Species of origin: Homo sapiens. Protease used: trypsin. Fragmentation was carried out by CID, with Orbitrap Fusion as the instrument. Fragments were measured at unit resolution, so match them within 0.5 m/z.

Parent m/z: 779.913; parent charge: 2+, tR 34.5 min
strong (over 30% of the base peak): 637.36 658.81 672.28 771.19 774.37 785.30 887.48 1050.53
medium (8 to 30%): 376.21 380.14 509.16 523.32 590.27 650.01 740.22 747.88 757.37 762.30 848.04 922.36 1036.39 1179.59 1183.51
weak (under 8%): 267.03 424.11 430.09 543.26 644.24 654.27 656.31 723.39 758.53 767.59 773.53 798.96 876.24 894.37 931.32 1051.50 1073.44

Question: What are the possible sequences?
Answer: LEHEYIHNFK[+229.1629] [99%]

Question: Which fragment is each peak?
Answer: 376.21 [y1]; 380.14 [b3]; 509.16 [b4]; 523.32 [y2]; 590.27 [y7(2+)]; 637.36 [y3]; 644.24 [a5]; 650.01 [y8-18(2+)]; 654.27 [b5-18]; 658.81 [y8(2+)]; 672.28 [b5]; 723.39 [y9(2+)]; 757.37 [y4-17 or a6]; 771.19 [precursor-18(2+)]; 774.37 [y4]; 785.30 [b6]; 887.48 [y5]; 894.37 [a7]; 922.36 [b7]; 1036.39 [b8]; 1050.53 [y6]; 1051.50 [y6 13C]; 1179.59 [y7]; 1183.51 [b9]

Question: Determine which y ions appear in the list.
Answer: y1, y2, y3, y4, y5, y6, y7, y8 and y9.

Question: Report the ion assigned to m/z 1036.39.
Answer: The ion b8 gives the peak at m/z 1036.39; it corresponds to the first 8 residues (LEHEYIHN), charge 1+.

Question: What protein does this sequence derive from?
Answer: Microtubule-associated protein RP/EB family member 2 (MAPRE2, Q15555), residues 110 to 119 (not unique: other genes encoding it, 1).